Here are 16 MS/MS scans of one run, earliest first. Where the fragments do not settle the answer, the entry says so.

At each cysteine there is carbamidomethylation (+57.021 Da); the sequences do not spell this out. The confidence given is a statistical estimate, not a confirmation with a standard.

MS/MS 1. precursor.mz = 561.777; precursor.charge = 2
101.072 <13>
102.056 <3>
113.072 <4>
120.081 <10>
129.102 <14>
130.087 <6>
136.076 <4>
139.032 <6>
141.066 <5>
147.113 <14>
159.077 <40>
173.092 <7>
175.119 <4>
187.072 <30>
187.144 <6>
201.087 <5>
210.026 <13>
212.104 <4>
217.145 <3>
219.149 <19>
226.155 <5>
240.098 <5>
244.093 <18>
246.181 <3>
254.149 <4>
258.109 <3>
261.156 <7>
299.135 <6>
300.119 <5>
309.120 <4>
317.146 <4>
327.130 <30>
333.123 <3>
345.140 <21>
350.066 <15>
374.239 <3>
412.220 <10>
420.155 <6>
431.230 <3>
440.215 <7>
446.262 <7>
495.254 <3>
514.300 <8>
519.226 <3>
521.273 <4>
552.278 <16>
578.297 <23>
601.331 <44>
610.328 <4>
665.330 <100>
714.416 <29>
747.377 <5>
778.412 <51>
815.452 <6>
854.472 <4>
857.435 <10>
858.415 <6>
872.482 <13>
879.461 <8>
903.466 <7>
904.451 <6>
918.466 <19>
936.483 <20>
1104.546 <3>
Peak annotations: 101.072 = immonium Q, 129.102 = y1-H2O, 130.087 = y1-NH3, 147.113 = y1, 159.077 = a2, 187.072 = b2, 244.093 = b3, 246.181 = y2, 317.146 = a4, 327.130 = b4-H2O, 333.123 = internal GM(ox)Q, 345.140 = b4, 374.239 = y3, 420.155 = internal SGM(ox)Q, 431.230 = y8-H2O++, 440.215 = b5-H2O, 495.254 = y10-H2O++, 514.300 = y5-CH4SO, 521.273 = y4, 578.297 = y5, 601.331 = y6-CH4SO, 665.330 = y6, 714.416 = y7-CH4SO, 778.412 = y7, 872.482 = y9-CH4SO, 879.461 = y8, 918.466 = y9-H2O, 936.483 = y9
Peptide candidates: {"DAGTISGM(ox)QVK": "99%"}
Theoretical neutral mass: 1121.5387 Da | Backbone bonds with an ion: 9 of 10 | Order not shown by the fragments: D1-A2

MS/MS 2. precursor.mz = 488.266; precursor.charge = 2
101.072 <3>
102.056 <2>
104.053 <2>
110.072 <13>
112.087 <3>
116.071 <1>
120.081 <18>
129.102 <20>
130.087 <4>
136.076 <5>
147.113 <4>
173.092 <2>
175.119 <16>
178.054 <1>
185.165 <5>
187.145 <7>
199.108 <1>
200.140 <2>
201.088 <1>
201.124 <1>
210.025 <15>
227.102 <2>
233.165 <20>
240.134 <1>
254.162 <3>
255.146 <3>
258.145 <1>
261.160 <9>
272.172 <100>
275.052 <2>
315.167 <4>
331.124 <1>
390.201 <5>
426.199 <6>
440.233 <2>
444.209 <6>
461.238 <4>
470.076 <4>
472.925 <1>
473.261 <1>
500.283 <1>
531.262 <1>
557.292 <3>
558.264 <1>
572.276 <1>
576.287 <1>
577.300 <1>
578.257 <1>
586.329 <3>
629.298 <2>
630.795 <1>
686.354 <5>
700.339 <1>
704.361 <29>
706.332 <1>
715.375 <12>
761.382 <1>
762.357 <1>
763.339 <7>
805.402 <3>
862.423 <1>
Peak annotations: 102.056 = immonium E, 112.087 = immonium R-NH3, 120.081 = immonium F, 173.092 = internal EA-CO, 175.119 = y1, 200.140 = internal AK, 201.088 = internal EA, 233.165 = a2, 254.162 = y2-H2O, 255.146 = y2-NH3, 261.160 = b2, 272.172 = y2, 315.167 = internal AKD, 390.201 = b3, 444.209 = internal EAKD, 461.238 = b4, 586.329 = y5, 686.354 = b6-H2O, 704.361 = b6, 715.375 = y6
Peptide candidates: {"FIEAKDPR": "98%"}
Theoretical neutral mass: 974.5185 Da | Backbone bonds with an ion: 5 of 7 | Source protein: Universal stress domain containing protein (ACA1_174480, L8HHU8) | Order not shown by the fragments: F1-I2, K5-D6

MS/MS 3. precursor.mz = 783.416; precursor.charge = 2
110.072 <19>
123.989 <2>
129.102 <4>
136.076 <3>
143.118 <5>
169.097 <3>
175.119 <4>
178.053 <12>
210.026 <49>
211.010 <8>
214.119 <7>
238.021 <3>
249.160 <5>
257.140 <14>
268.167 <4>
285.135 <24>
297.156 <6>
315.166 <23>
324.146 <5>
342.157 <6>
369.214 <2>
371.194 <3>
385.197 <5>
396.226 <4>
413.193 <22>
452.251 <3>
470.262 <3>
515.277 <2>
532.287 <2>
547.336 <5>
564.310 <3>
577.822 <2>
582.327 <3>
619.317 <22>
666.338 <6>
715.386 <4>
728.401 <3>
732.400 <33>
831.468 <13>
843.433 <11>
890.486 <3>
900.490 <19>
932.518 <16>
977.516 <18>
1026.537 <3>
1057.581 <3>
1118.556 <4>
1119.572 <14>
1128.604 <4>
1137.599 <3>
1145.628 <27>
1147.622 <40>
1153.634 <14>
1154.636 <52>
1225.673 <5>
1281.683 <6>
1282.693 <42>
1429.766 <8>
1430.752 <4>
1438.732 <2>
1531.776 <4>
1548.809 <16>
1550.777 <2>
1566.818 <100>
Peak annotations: 110.072 = immonium H, 129.102 = y1-H2O, 257.140 = a2, 285.135 = b2, 324.146 = b3-H2O, 342.157 = b3, 385.197 = a4, 413.193 = b4, 666.338 = b7, 900.490 = y8, 1153.634 = y11, 1281.683 = y13
Peptide candidates: {"HFGAPGVPNSTTRPK": "90%"}
Theoretical neutral mass: 1564.8110 Da | Backbone bonds with an ion: 4 of 14 | Source protein: Eukaryotic ribosomal protein L18, putative (ACA1_326820, L8HM38) | Order not shown by the fragments: H1-F2, P5-V7, P8-K15

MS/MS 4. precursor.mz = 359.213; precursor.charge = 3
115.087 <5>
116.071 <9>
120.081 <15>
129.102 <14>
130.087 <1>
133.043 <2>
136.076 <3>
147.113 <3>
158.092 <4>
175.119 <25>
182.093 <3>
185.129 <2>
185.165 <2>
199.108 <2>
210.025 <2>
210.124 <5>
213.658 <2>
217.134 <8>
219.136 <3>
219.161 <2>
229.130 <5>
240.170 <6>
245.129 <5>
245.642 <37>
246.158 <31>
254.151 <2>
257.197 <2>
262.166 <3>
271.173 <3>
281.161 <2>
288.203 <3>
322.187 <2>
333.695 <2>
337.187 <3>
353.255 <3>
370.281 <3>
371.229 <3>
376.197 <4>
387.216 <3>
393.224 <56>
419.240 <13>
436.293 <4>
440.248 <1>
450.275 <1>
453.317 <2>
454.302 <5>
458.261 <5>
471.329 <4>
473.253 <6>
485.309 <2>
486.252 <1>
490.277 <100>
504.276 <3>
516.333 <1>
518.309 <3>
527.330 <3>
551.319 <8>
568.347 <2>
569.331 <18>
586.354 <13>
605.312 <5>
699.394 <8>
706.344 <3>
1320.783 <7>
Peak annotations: 120.081 = immonium F, 129.102 = b2++, 158.092 = y1-NH3, 175.119 = y1, 217.134 = internal PF-CO, 229.130 = y2-NH3, 240.170 = b2-NH3, 245.129 = internal PF, 245.642 = y4++, 246.158 = y2, 257.197 = b2, 333.695 = b6-NH3++, 353.255 = b3-NH3, 370.281 = b3, 376.197 = y3-NH3, 393.224 = y3, 453.317 = b4-H2O, 454.302 = b4-NH3, 458.261 = internal KITD, 471.329 = b4, 473.253 = y4-NH3, 490.277 = y4, 568.347 = b5-H2O, 569.331 = b5-NH3, 586.354 = b5
Peptide candidates: {"KKITDPFAR": "99%"}
Theoretical neutral mass: 1074.6186 Da | Backbone bonds with an ion: 7 of 8 | Source protein: Small ribosomal subunit protein eS1 (ACA1_220040, L8GQT3) | Order not shown by the fragments: none

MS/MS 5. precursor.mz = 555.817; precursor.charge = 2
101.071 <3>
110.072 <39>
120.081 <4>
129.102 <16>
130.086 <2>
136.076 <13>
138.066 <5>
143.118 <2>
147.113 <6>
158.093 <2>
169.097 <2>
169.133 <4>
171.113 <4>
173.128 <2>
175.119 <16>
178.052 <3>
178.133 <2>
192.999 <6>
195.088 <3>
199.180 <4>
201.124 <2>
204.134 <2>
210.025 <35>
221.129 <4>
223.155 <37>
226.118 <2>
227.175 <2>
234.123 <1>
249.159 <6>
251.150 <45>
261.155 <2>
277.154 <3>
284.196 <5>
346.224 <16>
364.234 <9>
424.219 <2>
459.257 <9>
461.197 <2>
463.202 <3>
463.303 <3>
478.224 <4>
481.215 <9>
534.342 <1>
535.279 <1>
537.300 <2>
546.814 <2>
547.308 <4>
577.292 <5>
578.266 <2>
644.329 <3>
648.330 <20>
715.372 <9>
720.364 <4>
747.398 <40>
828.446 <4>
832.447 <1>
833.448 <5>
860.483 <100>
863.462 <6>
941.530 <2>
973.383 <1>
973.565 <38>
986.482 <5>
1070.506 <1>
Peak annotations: 110.072 = immonium H, 143.118 = internal VA-CO, 158.093 = y1-NH3, 171.113 = internal VA, 173.128 = internal VT-CO, 175.119 = y1, 199.180 = internal LI-CO, 201.124 = internal VT, 223.155 = a2, 227.175 = internal LI, 251.150 = b2, 284.196 = internal IVA, 346.224 = b3-H2O, 364.234 = b3, 461.197 = y4-NH3, 463.303 = b4, 478.224 = y4, 534.342 = b5, 546.814 = precursor-H2O++, 547.308 = precursor-NH3++, 577.292 = y5, 648.330 = y6, 747.398 = y7, 860.483 = y8, 973.565 = y9
Peptide candidates: {"HLIVAVTSDR": "99%"}
Theoretical neutral mass: 1109.6193 Da | Backbone bonds with an ion: 7 of 9 | Source protein: F-ATPase gamma subunit (ACA1_314000, L8GG83) | Order not shown by the fragments: T7-D9

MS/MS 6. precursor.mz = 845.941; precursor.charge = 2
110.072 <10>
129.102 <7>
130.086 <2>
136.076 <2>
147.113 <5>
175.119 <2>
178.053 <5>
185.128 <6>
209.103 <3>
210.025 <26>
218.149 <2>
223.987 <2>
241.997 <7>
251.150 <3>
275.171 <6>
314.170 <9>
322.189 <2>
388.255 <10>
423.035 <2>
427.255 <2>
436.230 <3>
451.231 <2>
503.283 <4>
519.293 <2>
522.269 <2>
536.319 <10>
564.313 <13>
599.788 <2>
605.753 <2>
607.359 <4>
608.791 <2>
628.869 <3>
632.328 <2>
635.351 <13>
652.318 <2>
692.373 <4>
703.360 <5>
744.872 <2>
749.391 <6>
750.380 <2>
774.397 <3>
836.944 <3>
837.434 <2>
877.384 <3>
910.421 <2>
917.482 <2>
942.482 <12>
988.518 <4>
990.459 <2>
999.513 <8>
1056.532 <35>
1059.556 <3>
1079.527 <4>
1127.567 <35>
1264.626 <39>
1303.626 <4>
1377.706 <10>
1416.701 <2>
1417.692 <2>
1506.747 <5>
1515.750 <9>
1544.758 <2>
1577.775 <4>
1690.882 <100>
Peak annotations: 110.072 = immonium H, 129.102 = y1-H2O, 130.086 = y1-NH3, 147.113 = y1, 185.128 = b2, 209.103 = internal HA, 218.149 = y2, 251.150 = internal LH, 275.171 = y3, 314.170 = b3, 322.189 = internal LHA, 388.255 = y4, 427.255 = b4, 451.231 = internal AELH, 503.283 = y5, 536.319 = a5, 564.313 = b5, 607.359 = a6, 632.328 = y6, 635.351 = b6, 652.318 = b14++, 692.373 = b7, 703.360 = y7, 744.872 = y16-H2O++, 749.391 = b8, 774.397 = y8, 837.434 = precursor-NH3++, 917.482 = b10, 942.482 = y10, 988.518 = b11, 999.513 = y11, 1056.532 = y12, 1059.556 = b12, 1127.567 = y13, 1264.626 = y14, 1303.626 = b14, 1377.706 = y15, 1416.701 = b15, 1506.747 = y16, 1544.758 = b17, 1577.775 = y17, 1690.882 = precursor
Peptide candidates: {"LAELHAGGPAAAEDLGAK": "99%"}
Theoretical neutral mass: 1689.8686 Da | Backbone bonds with an ion: 16 of 17 | Source protein: Small ribosomal subunit protein eS1 (ACA1_220040, L8GQT3) | Order not shown by the fragments: P9-A10

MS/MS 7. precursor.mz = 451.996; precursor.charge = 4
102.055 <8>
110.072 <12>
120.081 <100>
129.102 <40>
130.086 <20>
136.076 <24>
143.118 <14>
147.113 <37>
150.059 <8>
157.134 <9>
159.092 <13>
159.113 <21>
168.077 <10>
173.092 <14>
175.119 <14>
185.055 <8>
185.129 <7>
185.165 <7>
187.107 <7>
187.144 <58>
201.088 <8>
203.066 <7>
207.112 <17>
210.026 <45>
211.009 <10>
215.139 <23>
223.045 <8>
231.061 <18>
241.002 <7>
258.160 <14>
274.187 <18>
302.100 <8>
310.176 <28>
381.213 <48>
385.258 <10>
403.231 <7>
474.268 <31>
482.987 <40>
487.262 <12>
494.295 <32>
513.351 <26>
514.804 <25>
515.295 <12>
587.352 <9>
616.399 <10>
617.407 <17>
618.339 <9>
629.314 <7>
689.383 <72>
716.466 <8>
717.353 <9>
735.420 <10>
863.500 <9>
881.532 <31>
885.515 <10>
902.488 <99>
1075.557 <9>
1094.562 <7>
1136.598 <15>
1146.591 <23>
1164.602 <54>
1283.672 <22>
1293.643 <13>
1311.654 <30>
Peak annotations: 110.072 = immonium H, 120.081 = immonium F, 129.102 = y1-H2O, 130.086 = y1-NH3, 136.076 = immonium Y, 147.113 = y1, 203.066 = a2, 231.061 = b2, 302.100 = b3, 310.176 = y2, 381.213 = y3, 403.231 = internal AFLA, 494.295 = y4, 1075.557 = b10-H2O, 1136.598 = a11, 1146.591 = b11-H2O, 1164.602 = b11
Peptide candidates: {"DDASKKPHLTAFLAYK": "90%"}
Theoretical neutral mass: 1803.9519 Da | Backbone bonds with an ion: 7 of 15 | Source protein: Ribosomal protein L3, putative (ACA1_264110, L8H1X4) | Order not shown by the fragments: S4-A11

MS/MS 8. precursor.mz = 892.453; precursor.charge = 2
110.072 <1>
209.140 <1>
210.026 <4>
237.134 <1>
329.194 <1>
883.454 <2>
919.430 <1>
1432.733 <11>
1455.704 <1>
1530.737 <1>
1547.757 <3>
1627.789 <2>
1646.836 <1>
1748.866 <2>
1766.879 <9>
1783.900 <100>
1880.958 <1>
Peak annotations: 110.072 = immonium H, 209.140 = a2, 237.134 = b2, 329.194 = y3, 883.454 = precursor-H2O++, 1432.733 = y14, 1455.704 = b14, 1530.737 = y15-NH3, 1547.757 = y15, 1646.836 = y16, 1783.900 = precursor
Peptide candidates: {"HVDFAINSPFGGGRPGR": "90%"}
Theoretical neutral mass: 1782.8914 Da | Backbone bonds with an ion: 4 of 16 | Source protein: Ribosomal protein S4, putative (ACA1_365780, L8GLU0) | Order not shown by the fragments: F4-R14, P15-R17

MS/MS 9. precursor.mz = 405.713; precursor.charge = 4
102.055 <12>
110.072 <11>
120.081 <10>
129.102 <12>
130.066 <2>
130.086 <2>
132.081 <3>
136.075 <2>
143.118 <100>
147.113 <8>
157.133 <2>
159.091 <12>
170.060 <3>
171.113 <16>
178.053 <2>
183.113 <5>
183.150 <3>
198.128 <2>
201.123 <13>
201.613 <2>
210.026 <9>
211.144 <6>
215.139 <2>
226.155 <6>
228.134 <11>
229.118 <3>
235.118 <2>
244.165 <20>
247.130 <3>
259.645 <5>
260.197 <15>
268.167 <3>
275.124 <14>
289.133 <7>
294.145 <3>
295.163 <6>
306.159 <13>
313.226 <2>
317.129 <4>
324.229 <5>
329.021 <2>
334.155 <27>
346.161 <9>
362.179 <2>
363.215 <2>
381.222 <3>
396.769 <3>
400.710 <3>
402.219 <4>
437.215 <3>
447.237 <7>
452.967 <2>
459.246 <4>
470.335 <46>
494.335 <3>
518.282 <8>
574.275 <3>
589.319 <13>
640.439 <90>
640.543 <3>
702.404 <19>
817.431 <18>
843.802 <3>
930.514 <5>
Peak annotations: 102.055 = immonium E, 110.072 = immonium H, 120.081 = immonium F, 129.102 = y1-H2O, 130.086 = y1-NH3, 147.113 = y1, 159.091 = immonium W, 226.155 = y2-H2O, 244.165 = y2, 259.645 = y4++, 295.163 = y5++, 306.159 = a2, 334.155 = b2, 346.161 = internal AHH, 363.215 = y3-H2O, 381.222 = y3, 400.710 = y7-NH3++, 437.215 = internal DLAH, 447.237 = b3, 459.246 = internal LAHH, 518.282 = y4, 589.319 = y5, 702.404 = y6, 817.431 = y7, 930.514 = y8
Peptide candidates: {"WFLENLDLAHHPK": "99%"}
Theoretical neutral mass: 1618.8256 Da | Backbone bonds with an ion: 10 of 12 | Source protein: glutamate--tRNA ligase (ACA1_132360, L8GWR8) | Order not shown by the fragments: W1-F2, E4-N5

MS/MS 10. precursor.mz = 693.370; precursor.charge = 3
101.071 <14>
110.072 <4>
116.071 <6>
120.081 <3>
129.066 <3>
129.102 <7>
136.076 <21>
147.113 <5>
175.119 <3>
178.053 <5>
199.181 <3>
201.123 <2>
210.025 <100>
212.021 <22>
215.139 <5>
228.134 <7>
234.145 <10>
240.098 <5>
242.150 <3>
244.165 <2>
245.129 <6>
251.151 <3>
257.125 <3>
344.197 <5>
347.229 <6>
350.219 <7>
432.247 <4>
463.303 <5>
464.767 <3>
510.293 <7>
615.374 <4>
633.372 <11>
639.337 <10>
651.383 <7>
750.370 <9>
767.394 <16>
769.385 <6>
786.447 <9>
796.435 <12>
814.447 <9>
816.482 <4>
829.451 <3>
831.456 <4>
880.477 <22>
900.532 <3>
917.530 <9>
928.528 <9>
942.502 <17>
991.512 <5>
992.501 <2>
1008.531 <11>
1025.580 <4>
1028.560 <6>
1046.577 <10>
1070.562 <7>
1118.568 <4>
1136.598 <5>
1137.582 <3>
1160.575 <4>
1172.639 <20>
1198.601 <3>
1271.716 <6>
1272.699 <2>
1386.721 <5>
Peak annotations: 101.071 = immonium Q, 110.072 = immonium H, 129.102 = y1-H2O, 136.076 = immonium Y, 147.113 = y1, 234.145 = y2, 347.229 = y3, 350.219 = b3, 463.303 = b4, 510.293 = y4, 633.372 = b6-H2O, 639.337 = y5, 651.383 = b6, 750.370 = y6-NH3, 767.394 = y6, 786.447 = a7, 796.435 = b7-H2O, 814.447 = b7, 880.477 = y7, 942.502 = b8, 991.512 = y8-NH3, 1008.531 = y8, 1070.562 = b9, 1136.598 = y9
Peptide candidates: {"VIHLSTYQQQLQEYLSK": "99%"}
Theoretical neutral mass: 2077.0844 Da | Backbone bonds with an ion: 13 of 16 | Source protein: Nucleolar protein 56 (ACA1_180800, L8GDR3) | Order not shown by the fragments: V1-H3, S5-T6

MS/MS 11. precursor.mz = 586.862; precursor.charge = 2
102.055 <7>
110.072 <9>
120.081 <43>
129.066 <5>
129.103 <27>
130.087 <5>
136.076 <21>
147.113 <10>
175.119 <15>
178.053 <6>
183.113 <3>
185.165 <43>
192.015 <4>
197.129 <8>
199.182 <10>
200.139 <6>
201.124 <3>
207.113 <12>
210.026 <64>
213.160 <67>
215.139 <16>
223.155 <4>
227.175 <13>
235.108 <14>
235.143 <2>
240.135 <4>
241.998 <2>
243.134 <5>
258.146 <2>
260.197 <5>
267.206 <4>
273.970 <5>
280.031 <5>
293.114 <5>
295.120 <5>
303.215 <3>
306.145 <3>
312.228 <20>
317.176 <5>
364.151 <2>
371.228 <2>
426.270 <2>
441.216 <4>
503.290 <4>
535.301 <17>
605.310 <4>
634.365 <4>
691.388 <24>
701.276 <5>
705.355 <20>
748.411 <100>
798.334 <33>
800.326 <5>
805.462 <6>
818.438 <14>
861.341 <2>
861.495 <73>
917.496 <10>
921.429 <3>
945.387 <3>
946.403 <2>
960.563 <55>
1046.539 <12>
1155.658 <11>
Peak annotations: 120.081 = immonium F, 175.119 = y1, 185.165 = a2, 213.160 = b2, 312.228 = b3, 535.301 = y5, 634.365 = y6, 691.388 = y7, 748.411 = y8, 861.495 = y9, 960.563 = y10
Peptide candidates: {"VLVLGGVGFVGR": "99%"}
Theoretical neutral mass: 1171.7077 Da | Backbone bonds with an ion: 7 of 11 | Source protein: NAD-dependent epimerase/dehydratase family protein (ACA1_100080, L8GKE8) | Order not shown by the fragments: V1-L2, G8-G11

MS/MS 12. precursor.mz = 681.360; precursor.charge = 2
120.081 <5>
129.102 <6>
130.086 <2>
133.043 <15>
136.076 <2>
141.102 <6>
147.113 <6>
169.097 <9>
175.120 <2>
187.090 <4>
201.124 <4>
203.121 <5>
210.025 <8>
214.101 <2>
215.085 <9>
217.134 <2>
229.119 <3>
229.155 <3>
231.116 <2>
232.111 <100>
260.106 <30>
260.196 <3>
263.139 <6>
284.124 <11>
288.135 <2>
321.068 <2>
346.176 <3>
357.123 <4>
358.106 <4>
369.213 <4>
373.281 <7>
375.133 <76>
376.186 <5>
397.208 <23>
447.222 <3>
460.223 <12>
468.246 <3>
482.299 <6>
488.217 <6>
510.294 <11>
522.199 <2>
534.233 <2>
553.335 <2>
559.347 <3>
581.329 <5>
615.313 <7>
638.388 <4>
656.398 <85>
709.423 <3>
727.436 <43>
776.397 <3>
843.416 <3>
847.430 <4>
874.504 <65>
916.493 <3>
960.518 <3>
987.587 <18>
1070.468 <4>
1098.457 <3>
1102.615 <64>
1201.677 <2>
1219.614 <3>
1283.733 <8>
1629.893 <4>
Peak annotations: 120.081 = immonium F, 129.102 = y1-H2O, 130.086 = y1-NH3, 133.043 = a1, 141.102 = internal AP-CO, 147.113 = y1, 169.097 = internal AP, 201.124 = internal DI-CO, 229.119 = internal DI, 232.111 = a2, 260.106 = b2, 260.196 = y2, 284.124 = internal PGE, 357.123 = b3-H2O, 373.281 = y3, 375.133 = b3, 376.186 = internal DIF, 397.208 = internal PGEL, 447.222 = internal DIFA, 460.223 = a4, 488.217 = b4, 510.294 = internal PGELI, 559.347 = y5, 638.388 = y6-H2O, 656.398 = y6, 709.423 = y7-H2O, 727.436 = y7, 874.504 = y8, 987.587 = y9, 1102.615 = y10, 1201.677 = y11
Peptide candidates: {"CVDIFAPGELIK": "99%"}
Theoretical neutral mass: 1360.7061 Da | Backbone bonds with an ion: 10 of 11 | Source protein: Encystationmediating serine proteinase (ACA1_321400, L8HJU9) | Order not shown by the fragments: G8-E9

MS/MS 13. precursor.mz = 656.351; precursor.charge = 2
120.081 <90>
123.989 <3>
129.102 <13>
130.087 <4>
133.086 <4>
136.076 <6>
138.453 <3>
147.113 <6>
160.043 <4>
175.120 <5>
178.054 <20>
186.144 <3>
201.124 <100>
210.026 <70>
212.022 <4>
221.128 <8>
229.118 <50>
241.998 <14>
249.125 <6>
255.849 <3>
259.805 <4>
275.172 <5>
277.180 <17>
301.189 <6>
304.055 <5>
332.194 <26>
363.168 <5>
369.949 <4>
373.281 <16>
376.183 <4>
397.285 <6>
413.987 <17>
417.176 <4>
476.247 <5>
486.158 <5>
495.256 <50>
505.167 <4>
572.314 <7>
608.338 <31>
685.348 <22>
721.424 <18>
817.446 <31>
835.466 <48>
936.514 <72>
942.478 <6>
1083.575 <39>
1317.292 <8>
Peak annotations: 120.081 = immonium F, 129.102 = y1-H2O, 130.087 = y1-NH3, 136.076 = immonium Y, 147.113 = y1, 201.124 = a2, 221.128 = internal FT-CO, 229.118 = b2, 249.125 = internal FT, 275.172 = y2, 332.194 = y3, 363.168 = internal FTN, 376.183 = b3, 476.247 = internal LFTN, 495.256 = y4, 608.338 = y5, 721.424 = y6, 817.446 = b7, 835.466 = y7, 936.514 = y8, 1083.575 = y9
Peptide candidates: {"DLFTNLLYGQK": "99%"}
Theoretical neutral mass: 1310.6871 Da | Backbone bonds with an ion: 9 of 10 | Source protein: Uncharacterized protein (ACA1_061110, L8GXT4) | Order not shown by the fragments: D1-L2

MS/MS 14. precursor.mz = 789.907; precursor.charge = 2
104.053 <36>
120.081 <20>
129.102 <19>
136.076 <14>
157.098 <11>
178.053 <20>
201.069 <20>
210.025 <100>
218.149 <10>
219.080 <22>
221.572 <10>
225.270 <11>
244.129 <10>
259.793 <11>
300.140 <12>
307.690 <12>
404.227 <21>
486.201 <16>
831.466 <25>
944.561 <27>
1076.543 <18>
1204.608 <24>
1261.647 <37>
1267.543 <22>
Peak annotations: 104.053 = immonium M, 129.102 = y1-H2O, 157.098 = internal VG, 201.069 = b2-H2O, 218.149 = y2, 219.080 = b2, 244.129 = internal SVG, 300.140 = b3-H2O, 404.227 = y3, 486.201 = b5-H2O, 831.466 = y7, 944.561 = y8, 1261.647 = y11
Peptide candidates: {"MSVGEMLTNIVWAK": "90%"}
Theoretical neutral mass: 1577.7946 Da | Backbone bonds with an ion: 6 of 13 | Source protein: Phosphoribosylformylglycinamidine synthase (ACA1_269350, L8H1Z5) | Order not shown by the fragments: M1-S2, G4-M6, T8-V11, A13-K14

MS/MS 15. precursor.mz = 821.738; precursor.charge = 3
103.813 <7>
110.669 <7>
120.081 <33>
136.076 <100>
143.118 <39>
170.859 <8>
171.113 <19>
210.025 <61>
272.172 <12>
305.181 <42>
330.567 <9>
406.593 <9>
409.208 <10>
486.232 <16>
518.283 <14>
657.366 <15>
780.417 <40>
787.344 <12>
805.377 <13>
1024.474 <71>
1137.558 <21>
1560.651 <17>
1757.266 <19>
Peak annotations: 120.081 = immonium F, 136.076 = immonium Y, 143.118 = a2, 171.113 = b2, 305.181 = y3, 518.283 = y5, 780.417 = y7, 1024.474 = y9, 1137.558 = y10
Peptide candidates: {"AVSEFDNLVSTYIDEYVNVSAK": "90%"}
Theoretical neutral mass: 2462.1853 Da | Backbone bonds with an ion: 6 of 21 | Source protein: Adenylyl cyclase-associated protein (ACA1_296920, L8HMG4) | Order not shown by the fragments: A1-V2, S3-Y12, D14-E15, Y16-V17, N18-V19, S20-K22

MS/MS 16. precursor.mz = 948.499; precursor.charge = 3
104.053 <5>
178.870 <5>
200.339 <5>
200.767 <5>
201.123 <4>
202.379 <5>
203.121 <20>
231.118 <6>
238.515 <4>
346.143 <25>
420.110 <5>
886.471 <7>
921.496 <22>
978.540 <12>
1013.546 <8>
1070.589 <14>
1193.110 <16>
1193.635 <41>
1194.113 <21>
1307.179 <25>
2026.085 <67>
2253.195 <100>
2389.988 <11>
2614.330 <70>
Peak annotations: 104.053 = immonium M, 203.121 = a2, 231.118 = b2, 346.143 = b3, 921.496 = y17++, 1013.546 = y19++, 1193.110 = y22++, 1307.179 = y24++, 2026.085 = y19
Peptide candidates: {"MVDLMDLALAIVESAGRPEVFNTPVR": "60%", "something unlisted": "40%"}

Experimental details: The biological source of the sample is Acanthamoeba castellanii str. Neff. The sample: strain: Neff; material: purified mature cyst walls. The protease used was trypsin.